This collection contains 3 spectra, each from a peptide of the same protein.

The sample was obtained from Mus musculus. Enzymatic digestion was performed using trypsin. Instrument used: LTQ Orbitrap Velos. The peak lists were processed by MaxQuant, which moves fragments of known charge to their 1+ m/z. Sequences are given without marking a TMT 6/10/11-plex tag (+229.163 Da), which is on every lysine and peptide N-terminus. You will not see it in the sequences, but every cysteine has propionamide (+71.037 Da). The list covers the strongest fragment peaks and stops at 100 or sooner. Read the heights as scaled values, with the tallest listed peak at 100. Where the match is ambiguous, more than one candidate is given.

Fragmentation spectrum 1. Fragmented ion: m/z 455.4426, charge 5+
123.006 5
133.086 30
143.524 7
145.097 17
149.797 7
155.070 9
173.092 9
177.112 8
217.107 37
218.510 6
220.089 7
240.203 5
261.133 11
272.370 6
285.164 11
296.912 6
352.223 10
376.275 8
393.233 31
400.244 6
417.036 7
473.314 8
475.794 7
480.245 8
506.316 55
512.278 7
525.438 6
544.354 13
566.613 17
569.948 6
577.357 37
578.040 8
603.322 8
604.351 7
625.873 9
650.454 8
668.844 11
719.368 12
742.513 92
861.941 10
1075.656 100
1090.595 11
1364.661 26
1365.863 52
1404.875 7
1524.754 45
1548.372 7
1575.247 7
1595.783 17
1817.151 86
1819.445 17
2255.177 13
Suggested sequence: YLATASTMDHARHGFLPR [firm]
Matched peaks:
- b1, 393.233
- b2, 506.316
- b3, 577.357
- y10++, 603.322
- y11++, 668.844
- y12++, 719.368
- y9, 1090.595
- y13, 1524.754
- y14, 1595.783

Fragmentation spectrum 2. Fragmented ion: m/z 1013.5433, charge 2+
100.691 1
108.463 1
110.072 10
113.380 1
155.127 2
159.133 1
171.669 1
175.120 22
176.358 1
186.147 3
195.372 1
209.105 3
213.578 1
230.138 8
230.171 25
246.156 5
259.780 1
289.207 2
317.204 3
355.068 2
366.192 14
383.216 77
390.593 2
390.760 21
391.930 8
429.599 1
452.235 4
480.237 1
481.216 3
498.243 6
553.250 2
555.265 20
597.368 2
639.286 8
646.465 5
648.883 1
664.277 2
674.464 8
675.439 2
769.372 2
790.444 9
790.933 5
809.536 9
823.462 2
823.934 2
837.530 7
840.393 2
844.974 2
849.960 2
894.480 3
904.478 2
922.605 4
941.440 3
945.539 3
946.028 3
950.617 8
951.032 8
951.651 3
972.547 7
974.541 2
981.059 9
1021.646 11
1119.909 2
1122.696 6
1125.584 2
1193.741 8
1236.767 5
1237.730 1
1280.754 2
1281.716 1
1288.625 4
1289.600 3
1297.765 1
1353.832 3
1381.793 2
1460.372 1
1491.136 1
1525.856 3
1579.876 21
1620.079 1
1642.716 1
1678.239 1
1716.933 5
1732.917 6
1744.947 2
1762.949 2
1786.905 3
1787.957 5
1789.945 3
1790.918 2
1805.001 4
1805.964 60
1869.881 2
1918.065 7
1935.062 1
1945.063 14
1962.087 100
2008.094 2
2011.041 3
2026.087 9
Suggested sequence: SKYLATASTM(+15.99)DHAR [firm]
Matched peaks:
- H immonium, 110.072
- y1, 175.120
- tag ion, 230.171
- y2, 246.156
- a1, 289.207
- b1, 317.204
- y3-NH3, 366.192
- y3, 383.216
- y4-H2O, 480.237
- y4-NH3, 481.216
- y4, 498.243
- b7++, 597.368
- a2, 646.465
- b2, 674.464
- a3, 809.536
- b3, 837.530
- y8-CH4SO, 840.393
- b4, 950.617
- b5, 1021.646
- b6, 1122.696
- b7, 1193.741
- b8, 1280.754
- y12-CH4SO, 1288.625
- b9, 1381.793
- b11-CH4SO, 1579.876
- b12-CH4SO, 1716.933
- b12-H2O, 1762.949
- precursor, 2026.087

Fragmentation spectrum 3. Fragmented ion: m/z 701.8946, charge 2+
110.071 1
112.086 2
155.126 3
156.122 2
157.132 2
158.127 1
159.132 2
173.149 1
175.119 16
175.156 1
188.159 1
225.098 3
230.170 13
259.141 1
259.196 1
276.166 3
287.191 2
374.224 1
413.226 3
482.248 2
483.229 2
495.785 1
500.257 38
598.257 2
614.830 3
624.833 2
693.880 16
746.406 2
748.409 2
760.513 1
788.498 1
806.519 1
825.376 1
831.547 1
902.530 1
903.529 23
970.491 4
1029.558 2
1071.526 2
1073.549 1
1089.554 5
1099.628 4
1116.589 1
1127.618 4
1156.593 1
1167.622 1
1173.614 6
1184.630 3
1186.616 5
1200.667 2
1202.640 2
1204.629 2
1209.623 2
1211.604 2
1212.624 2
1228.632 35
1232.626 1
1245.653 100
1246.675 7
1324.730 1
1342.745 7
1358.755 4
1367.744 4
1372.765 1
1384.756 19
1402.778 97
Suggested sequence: GSGKDSHTR [firm]
Matched peaks:
- H immonium, 110.071
- R-NH3 immonium, 112.086
- y1, 175.119
- tag ion, 230.170
- y2-NH3, 259.141
- a1, 259.196
- y2, 276.166
- b1, 287.191
- b2, 374.224
- y3, 413.226
- y4-H2O, 482.248
- y4-NH3, 483.229
- b6++, 495.785
- y4, 500.257
- y5-NH3, 598.257
- b8++, 614.830
- b4, 788.498
- b5, 903.529
- y7, 1029.558
- a7, 1099.628
- y8, 1116.589
- b7, 1127.618
- precursor, 1402.778

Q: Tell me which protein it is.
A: Myelin basic protein (Mbp, P04370).

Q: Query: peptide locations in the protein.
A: SKYLATASTMDHAR (144-157), YLATASTMDHARHGFLPR (146-163), GSGKDSHTR (187-195).

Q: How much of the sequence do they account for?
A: Coverage: 29 of 250 residues, 12%.